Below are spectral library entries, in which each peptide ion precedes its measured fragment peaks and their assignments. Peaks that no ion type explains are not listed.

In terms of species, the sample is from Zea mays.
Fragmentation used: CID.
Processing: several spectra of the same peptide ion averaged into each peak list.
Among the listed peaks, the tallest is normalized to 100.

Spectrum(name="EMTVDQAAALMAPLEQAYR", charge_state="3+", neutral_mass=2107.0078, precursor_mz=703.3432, mz_values=np.array([233.091, 409.214, 438.720, 443.184, 537.273, 666.309, 757.301, 775.323, 779.390, 828.344, 829.336, 846.355, 876.446, 899.380, 917.392, 947.481, 1012.459, 1030.470, 1031.486, 1078.521, 1191.599]), intensity_values=np.array([4, 3, 8, 6, 10, 16, 8, 8, 12, 10, 5, 12, 100, 13, 22, 32, 6, 11, 5, 21, 6]), ion=["a2", "y3", "y7(2+)", "b4-H2O", "y4", "y5", "b7-H2O", "b7", "y6", "b8-H2O", "b8-NH3", "b8", "y7", "b9-H2O", "b9", "y8", "b10-H2O", "b10", "b10 iso1", "y9", "y10"])
Certainty: 0.99

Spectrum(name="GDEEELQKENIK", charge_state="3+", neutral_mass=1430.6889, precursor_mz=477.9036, mz_values=np.array([217.075, 231.092, 241.074, 245.071, 259.087, 260.191, 370.115, 371.207, 374.233, 388.130, 436.757, 485.261, 492.273, 501.278, 503.271, 556.790, 565.797, 613.355, 621.313, 630.316, 631.365, 678.820, 679.325, 687.836, 688.328, 741.418, 742.400, 743.394, 759.423, 872.507, 1001.552]), intensity_values=np.array([12, 11, 14, 10, 16, 15, 16, 12, 14, 14, 22, 24, 25, 42, 61, 40, 71, 7, 70, 73, 100, 7, 8, 7, 7, 17, 45, 16, 68, 54, 27]), ion=["DE-CO internal", "EE-CO internal", "EE-H2O internal", "DE internal", "EE internal", "y2", "EEE-H2O internal", "y6-H2O(2+)", "y3", "EEE internal", "y7(2+)", "y4-H2O", "y8-H2O(2+)", "y8(2+)", "y4", "y9-H2O(2+)", "y9(2+)", "y5-H2O", "y10-H2O(2+)", "y10(2+)", "y5", "y11-H2O(2+)", "y11-NH3(2+)", "y11(2+)", "y11(2+) iso1", "y6-H2O", "y6-NH3", "y6-NH3 iso1", "y6", "y7", "y8"])
Certainty: 0.99

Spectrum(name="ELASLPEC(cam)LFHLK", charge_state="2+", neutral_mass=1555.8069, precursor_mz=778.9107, mz_values=np.array([215.135, 243.128, 296.156, 314.163, 373.202, 383.185, 387.127, 397.248, 401.197, 486.286, 487.283, 496.267, 514.278, 522.263, 544.318, 545.314, 578.805, 622.320, 647.279, 657.399, 657.836, 769.895, 770.397, 784.335, 817.425, 946.470, 1043.520, 1156.606, 1243.640, 1314.674]), intensity_values=np.array([6, 6, 5, 9, 3, 22, 5, 8, 15, 9, 4, 20, 8, 20, 7, 4, 8, 4, 3, 3, 6, 6, 7, 8, 10, 6, 100, 10, 9, 6]), ion=["a2", "b2", "b3-H2O", "b3", "a4", "b4-H2O", "PEC(cam) internal", "y3", "b4", "a5", "a5 iso1", "b5-H2O", "b5", "y8(2+)", "y4", "y4 iso1", "y9(2+)", "y10(2+)", "PEC(cam)LF internal", "y5", "y11(2+)", "precursor-H2O(2+)", "precursor-NH3(2+)", "PEC(cam)LFH internal", "y6", "y7", "y8", "y9", "y10", "y11"])
Certainty: 0.99